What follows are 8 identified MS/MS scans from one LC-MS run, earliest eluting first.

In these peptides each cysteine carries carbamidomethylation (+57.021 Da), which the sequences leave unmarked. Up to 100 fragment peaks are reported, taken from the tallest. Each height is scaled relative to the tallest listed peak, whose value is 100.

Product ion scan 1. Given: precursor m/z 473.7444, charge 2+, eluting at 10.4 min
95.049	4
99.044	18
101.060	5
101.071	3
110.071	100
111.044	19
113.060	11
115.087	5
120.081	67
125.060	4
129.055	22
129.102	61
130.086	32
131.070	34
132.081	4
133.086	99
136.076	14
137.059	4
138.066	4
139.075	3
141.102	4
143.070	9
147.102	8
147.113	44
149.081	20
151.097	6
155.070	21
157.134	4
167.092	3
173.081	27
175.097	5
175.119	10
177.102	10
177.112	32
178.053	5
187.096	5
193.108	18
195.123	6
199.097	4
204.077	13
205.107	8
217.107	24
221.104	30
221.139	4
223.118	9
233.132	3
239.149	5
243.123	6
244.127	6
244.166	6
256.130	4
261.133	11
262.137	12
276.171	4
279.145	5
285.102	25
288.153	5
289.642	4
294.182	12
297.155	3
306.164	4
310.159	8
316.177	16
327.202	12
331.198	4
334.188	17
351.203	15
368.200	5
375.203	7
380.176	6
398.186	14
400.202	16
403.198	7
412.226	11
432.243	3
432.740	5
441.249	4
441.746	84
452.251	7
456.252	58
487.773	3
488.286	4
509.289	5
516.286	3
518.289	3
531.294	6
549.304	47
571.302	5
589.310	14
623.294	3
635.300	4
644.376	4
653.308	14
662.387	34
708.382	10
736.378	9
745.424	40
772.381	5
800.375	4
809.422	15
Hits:
1. HM(+15.99)LPTGFK (prob. 0.99)
Fragment matches: imm. H 110.071 | imm. F 120.081 | y(1)-18 129.102 | y(1)-17 130.086 | y(1) 147.113 | b(2)-64 221.104 | internal-PTG 256.130 | y(2)-18 276.171 | b(2) 285.102 | b(5)-18^2 289.642 | y(2) 294.182 | b(3)-64 334.188 | y(3) 351.203 | b(3)-18 380.176 | b(3) 398.186 | internal-PTGF 403.198 | precursor-64^2 441.746 | y(4) 452.251 | y(5)-18 531.294 | y(5) 549.304 | b(6)-64 589.310 | b(6)-18 635.300 | y(6)-18 644.376 | b(6) 653.308 | y(6) 662.387 | b(7)-64 736.378 | y(7)-64 745.424 | a(7) 772.381 | b(7) 800.375 | y(7) 809.422

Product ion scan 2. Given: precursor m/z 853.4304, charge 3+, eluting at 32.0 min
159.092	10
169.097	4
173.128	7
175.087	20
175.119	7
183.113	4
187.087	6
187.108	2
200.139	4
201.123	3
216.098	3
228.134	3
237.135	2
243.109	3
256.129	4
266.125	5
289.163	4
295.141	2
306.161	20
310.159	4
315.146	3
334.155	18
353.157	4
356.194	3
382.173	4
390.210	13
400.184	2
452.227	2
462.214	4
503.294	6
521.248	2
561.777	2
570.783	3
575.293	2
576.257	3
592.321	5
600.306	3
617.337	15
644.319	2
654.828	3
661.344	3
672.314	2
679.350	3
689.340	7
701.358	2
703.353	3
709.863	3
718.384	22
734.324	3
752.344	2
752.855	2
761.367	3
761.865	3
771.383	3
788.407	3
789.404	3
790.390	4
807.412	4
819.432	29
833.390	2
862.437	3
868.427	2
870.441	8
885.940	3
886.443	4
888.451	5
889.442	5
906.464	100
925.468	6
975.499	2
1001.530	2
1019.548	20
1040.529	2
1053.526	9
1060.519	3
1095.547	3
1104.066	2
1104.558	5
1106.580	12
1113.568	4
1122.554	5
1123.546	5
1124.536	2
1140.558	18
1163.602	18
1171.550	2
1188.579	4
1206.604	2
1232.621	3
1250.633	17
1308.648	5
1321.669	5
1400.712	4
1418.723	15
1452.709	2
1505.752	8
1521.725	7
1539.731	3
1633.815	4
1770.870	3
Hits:
1. FWQNLVHQSPASGSISTTNITNR (prob. 0.99)
Fragment matches: imm. W 159.092 | internal-PA 169.097 | internal-SI-28 173.128 | y(1) 175.119 | internal-SI-18 183.113 | internal-NL-28 200.139 | internal-SI 201.123 | internal-QS 216.098 | internal-NL 228.134 | internal-VH 237.135 | internal-QN 243.109 | internal-SPA 256.129 | internal-HQ 266.125 | y(2) 289.163 | a(2) 306.161 | internal-WQ 315.146 | b(2) 334.155 | internal-HQS 353.157 | internal-QNL 356.194 | y(3) 390.210 | internal-PASGS 400.184 | internal-VHQS 452.227 | b(3) 462.214 | y(4) 503.294 | b(9)-18^2 561.777 | b(9)^2 570.783 | b(4) 576.257 | y(5)-17 600.306 | y(5) 617.337 | b(11)^2 654.828 | y(13)^2 661.344 | b(5)-17 672.314 | b(5) 689.340 | y(6)-17 701.358 | y(14)^2 709.863 | y(6) 718.384 | b(14)-18^2 761.367 | b(14)-17^2 761.865 | b(6)-17 771.383 | b(6) 788.407 | y(7) 819.432 | y(17)^2 885.940 | y(17)^2 isotope 886.443 | y(8)-18 888.451 | y(8)-17 889.442 | y(8) 906.464 | b(7) 925.468 | y(9)-18 1001.530 | y(9) 1019.548 | y(20)-17^2 1040.529 | b(8) 1053.526 | y(21)-18^2 1104.066 | y(21)-17^2 1104.558 | y(10) 1106.580 | b(9)-18 1122.554 | b(9) 1140.558 | y(11) 1163.602 | y(12)-18 1232.621 | y(12) 1250.633 | b(11) 1308.648 | y(13) 1321.669 | y(14)-18 1400.712 | y(14) 1418.723 | b(13) 1452.709 | y(15) 1505.752 | b(14)-18 1521.725 | b(14) 1539.731 | y(16) 1633.815 | y(17) 1770.870

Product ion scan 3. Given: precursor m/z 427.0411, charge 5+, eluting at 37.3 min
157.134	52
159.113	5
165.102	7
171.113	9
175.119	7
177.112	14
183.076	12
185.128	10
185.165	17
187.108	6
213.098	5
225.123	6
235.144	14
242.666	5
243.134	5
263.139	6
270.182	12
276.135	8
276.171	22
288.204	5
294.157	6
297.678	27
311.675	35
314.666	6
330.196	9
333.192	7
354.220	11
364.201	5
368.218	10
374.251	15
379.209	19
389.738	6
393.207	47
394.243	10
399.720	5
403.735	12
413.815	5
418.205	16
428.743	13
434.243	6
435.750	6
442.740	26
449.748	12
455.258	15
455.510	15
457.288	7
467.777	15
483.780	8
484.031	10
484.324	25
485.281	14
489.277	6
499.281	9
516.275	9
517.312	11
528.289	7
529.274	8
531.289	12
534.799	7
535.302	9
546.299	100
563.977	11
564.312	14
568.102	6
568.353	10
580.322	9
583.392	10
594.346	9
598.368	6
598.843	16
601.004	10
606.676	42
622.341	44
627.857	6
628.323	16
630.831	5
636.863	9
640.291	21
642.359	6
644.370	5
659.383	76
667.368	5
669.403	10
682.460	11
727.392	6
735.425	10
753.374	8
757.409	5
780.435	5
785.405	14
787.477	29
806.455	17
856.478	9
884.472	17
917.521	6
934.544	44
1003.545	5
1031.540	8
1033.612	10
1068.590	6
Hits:
1. (+42.01)-SAISGRALHYVFKIGDRAK (prob. 0.99)
Fragment matches: b(2)-18 183.076 | y(6)^2 330.196 | y(3) 374.251 | y(7)^2 394.243 | y(8)^2 467.777 | y(4) 489.277 | y(9)^2 517.312 | y(5)-18 528.289 | y(5)-17 529.274 | y(5) 546.299 | y(10)^2 598.843 | y(16)^3 606.676 | y(6)-17 642.359 | y(17)^3 644.370 | y(6) 659.383 | y(11)^2 667.368 | b(8)-18 780.435 | y(7) 787.477 | y(8)-17 917.521 | y(8) 934.544 | y(9) 1033.612

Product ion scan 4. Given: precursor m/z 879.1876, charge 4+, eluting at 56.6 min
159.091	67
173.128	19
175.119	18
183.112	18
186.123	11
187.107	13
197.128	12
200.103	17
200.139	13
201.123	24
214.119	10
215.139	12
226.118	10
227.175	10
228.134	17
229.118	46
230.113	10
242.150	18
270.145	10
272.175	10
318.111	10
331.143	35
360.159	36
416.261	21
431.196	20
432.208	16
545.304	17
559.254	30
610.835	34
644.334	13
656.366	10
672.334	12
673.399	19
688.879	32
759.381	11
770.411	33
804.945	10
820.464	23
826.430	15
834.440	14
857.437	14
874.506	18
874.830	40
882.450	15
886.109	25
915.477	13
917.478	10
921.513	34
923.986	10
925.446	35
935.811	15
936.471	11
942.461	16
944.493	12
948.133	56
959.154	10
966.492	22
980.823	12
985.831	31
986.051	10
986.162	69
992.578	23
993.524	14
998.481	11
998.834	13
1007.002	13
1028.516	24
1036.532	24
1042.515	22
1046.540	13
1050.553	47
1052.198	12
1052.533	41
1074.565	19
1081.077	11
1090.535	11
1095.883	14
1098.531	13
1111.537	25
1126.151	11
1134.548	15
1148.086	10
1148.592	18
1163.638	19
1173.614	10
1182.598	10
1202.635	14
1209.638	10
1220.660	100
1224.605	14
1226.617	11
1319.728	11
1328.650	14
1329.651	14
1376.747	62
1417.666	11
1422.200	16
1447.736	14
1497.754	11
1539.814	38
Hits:
1. LDMAQLWSTRVEAGCQQYGVGLETFKEGLAR (prob. 0.99)
Fragment matches: imm. W 159.091 | y(1) 175.119 | internal-AQ 200.103 | a(2) 201.123 | internal-GVG 214.119 | b(2) 229.118 | internal-QL 242.150 | internal-DMA 318.111 | internal-MAQ 331.143 | b(3) 360.159 | y(4) 416.261 | b(4) 431.196 | y(5) 545.304 | b(5) 559.254 | y(11)^2 610.835 | y(6)-17 656.366 | b(6) 672.334 | y(6) 673.399 | y(13)^2 688.879 | y(14)^2 770.411 | y(7) 820.464 | y(15)^2 834.440 | y(24)^3 886.109 | y(8) 921.513 | y(25)^3 948.133 | y(26)^3 985.831 | y(26)^3 isotope 986.162 | y(18)-17^2 998.481 | y(18)^2 1007.002 | y(27)^3 1028.516 | y(19)^2 1042.515 | y(9) 1050.553 | y(28)^3 1052.198 | y(28)^3 isotope 1052.533 | y(29)^3 1095.883 | y(20)-17^2 1098.531 | y(10) 1163.638 | y(11) 1220.660 | y(12) 1319.728 | y(24)^2 1328.650 | y(13) 1376.747 | y(14) 1539.814

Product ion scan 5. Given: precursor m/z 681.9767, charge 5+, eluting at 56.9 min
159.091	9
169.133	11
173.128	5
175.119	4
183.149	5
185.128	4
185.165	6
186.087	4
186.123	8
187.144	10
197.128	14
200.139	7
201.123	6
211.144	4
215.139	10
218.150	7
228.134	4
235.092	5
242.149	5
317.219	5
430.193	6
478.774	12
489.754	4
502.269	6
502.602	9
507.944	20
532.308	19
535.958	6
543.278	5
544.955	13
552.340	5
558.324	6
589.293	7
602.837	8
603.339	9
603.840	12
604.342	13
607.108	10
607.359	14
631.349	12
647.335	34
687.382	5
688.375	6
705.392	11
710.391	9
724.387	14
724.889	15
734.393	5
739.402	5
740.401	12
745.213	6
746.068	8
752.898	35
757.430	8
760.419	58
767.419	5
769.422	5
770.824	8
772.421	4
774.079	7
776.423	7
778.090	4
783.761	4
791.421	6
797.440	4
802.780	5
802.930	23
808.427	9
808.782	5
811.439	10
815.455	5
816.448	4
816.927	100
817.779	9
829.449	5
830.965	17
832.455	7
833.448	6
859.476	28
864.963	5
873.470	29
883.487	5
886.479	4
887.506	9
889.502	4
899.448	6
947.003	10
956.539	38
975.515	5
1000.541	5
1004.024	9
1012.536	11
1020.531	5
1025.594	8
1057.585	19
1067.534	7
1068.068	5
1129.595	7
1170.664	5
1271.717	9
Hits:
1. RVENHWRLIGWGQIFGGKTITPVLDSQVAK (prob. 0.99)
Fragment matches: imm. W 159.091 | internal-PV-28 169.133 | internal-GQ 186.087 | internal-GK 186.123 | internal-TI-28 187.144 | internal-PV 197.128 | y(2)-18 200.139 | y(2)-17 201.123 | internal-TI 215.139 | y(2) 218.150 | internal-QV 228.134 | internal-QI 242.149 | y(3) 317.219 | internal-DSQV 430.193 | y(9)^2 478.774 | b(7)^2 489.754 | b(12)^3 502.269 | b(12)^3 isotope 502.602 | y(5) 532.308 | b(13)^3 544.955 | b(9)^2 602.837 | b(9)^2 isotope 603.339 | b(9)^2 2nd isotope 603.840 | b(9)^2 3rd isotope 604.342 | b(10)^2 631.349 | y(6) 647.335 | b(11)^2 724.387 | b(11)^2 isotope 724.889 | b(19)^3 746.068 | b(12)^2 752.898 | y(15)^2 757.430 | y(7) 760.419 | b(20)^3 783.761 | b(13)^2 816.927 | y(16)^2 830.965 | b(14)-17^2 864.963 | b(14)^2 873.470 | y(17)^2 887.506 | b(15)^2 947.003 | y(9) 956.539 | b(16)^2 975.515 | b(17)^2 1004.024 | y(10) 1057.585 | b(18)^2 1068.068 | y(11) 1170.664 | y(12) 1271.717

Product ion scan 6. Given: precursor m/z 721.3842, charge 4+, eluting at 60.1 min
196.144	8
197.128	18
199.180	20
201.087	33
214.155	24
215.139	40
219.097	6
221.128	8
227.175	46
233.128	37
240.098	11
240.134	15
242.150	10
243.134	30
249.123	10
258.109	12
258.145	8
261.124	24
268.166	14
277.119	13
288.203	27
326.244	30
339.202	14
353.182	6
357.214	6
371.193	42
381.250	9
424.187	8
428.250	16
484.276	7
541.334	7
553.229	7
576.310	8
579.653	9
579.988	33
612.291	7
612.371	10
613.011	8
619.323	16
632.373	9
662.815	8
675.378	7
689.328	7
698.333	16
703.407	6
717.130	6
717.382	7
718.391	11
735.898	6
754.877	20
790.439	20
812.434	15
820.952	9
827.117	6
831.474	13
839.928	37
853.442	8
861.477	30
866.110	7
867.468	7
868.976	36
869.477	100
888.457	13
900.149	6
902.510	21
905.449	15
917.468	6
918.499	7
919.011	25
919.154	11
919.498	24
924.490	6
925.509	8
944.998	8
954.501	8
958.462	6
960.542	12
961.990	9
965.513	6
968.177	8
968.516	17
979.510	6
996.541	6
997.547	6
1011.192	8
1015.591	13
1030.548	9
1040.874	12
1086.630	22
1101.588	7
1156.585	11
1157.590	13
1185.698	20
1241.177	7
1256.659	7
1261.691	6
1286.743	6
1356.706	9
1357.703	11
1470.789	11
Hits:
1. AGNETVRETHQTALIGMLVASATKDLR (prob. 0.99)
Fragment matches: y(2) 288.203 | b(11)^2 612.291 | y(5) 632.373 | b(12)^2 662.815 | b(13)-18^2 689.328 | b(13)^2 698.333 | y(6) 703.407 | precursor-17^4 717.130 | precursor-17^4 isotope 717.382 | b(14)^2 754.877 | y(7) 790.439 | b(16)^2 839.928 | y(8) 861.477 | b(17)^2 905.449 | b(9) 958.462 | y(9) 960.542 | b(18)^2 961.990 | y(12) 1261.691

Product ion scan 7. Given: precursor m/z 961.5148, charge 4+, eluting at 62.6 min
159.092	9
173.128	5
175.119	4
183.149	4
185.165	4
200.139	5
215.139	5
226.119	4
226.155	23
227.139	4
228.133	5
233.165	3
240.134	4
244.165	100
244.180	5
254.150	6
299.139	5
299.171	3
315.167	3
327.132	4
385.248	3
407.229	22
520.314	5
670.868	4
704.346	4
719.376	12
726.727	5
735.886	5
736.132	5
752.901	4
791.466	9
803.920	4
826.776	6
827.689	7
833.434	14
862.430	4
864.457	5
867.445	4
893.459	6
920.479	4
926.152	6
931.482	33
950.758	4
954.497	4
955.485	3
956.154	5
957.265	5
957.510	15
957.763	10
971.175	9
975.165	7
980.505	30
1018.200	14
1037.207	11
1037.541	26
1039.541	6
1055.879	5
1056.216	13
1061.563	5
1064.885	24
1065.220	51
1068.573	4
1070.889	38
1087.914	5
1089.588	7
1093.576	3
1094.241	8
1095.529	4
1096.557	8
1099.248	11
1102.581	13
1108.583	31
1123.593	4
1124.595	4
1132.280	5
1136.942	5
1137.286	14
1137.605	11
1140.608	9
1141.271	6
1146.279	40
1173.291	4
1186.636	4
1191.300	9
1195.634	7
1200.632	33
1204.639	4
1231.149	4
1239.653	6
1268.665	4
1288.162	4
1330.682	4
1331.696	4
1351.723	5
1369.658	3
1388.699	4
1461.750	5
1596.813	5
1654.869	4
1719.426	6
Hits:
1. YYVETRLLQRDVEIRLESVNNSNFIGTILYPK (prob. 0.90)
Fragment matches: internal-TI 215.139 | y(2)-18 226.155 | y(2)-17 227.139 | y(2) 244.165 | a(2) 299.139 | b(2) 327.132 | y(3) 407.229 | y(4) 520.314 | b(11)^2 719.376 | y(7) 791.466 | b(13)^2 833.434 | b(21)^3 864.457 | b(22)^3 893.459 | b(23)^3 931.482 | precursor-17^4 957.265 | precursor-17^4 isotope 957.510 | precursor-17^4 2nd isotope 957.763 | b(24)^3 980.505 | b(25)^3 1018.200 | b(26)^3 1037.207 | b(26)^3 isotope 1037.541 | b(27)^3 1070.889 | b(28)^3 1108.583 | b(18)-18^2 1123.593 | b(29)^3 1146.279 | b(30)^3 1200.632 | b(22)-18^2 1330.682 | b(24)-17^2 1461.750 | b(27)-18^2 1596.813

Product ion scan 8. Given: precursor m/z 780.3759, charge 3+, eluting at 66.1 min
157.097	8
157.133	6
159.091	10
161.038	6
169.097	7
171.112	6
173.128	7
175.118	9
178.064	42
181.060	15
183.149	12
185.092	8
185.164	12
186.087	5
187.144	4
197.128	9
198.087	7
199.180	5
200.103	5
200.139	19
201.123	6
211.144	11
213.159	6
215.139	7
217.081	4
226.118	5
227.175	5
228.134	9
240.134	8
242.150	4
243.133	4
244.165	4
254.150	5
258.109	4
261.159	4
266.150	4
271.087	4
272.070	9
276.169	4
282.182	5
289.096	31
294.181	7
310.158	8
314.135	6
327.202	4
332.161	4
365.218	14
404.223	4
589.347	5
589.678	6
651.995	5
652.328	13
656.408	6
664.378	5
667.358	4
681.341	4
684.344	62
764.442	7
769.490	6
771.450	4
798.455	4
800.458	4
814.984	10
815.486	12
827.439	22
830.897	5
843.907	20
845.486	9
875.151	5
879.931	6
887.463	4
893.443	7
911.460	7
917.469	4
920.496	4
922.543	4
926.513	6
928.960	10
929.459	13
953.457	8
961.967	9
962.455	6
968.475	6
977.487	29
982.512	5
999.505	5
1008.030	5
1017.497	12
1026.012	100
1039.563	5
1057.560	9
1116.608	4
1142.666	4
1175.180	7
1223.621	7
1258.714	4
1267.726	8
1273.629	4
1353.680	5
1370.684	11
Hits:
1. CQPPAGNMIFGVSRCIADAFK (prob. 0.90)
Fragment matches: internal-PAG 226.118 | internal-ADA 258.109 | internal-PPA 266.150 | b(2)-18 271.087 | b(2)-17 272.070 | y(2)-18 276.169 | b(2) 289.096 | y(2) 294.181 | y(3) 365.218 | y(18)^3 651.995 | y(19)^3 684.344 | y(16)^2 893.443 | y(17)^2 928.960 | y(17)^2 isotope 929.459 | y(18)-18^2 968.475 | y(18)^2 977.487 | y(19)-17^2 1017.497 | y(19)^2 1026.012 | y(11) 1223.621 | y(12) 1370.684

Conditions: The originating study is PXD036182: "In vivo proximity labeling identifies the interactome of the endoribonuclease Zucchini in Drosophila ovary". Species sampled: Drosophila melanogaster. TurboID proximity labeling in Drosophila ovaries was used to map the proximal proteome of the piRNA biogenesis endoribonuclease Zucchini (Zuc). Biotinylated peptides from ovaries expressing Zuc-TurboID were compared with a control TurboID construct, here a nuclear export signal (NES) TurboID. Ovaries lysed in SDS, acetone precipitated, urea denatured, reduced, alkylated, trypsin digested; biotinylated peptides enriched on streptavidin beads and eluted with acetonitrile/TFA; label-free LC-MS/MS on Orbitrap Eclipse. Experimental condition: material: ovary; genotype: transgenic Zucchini-TurboID; treatment: bait: Zucchini-TurboID; extract: streptavidin-enriched biotinylated peptides. The protease used was trypsin. Measured on Orbitrap Eclipse (HCD).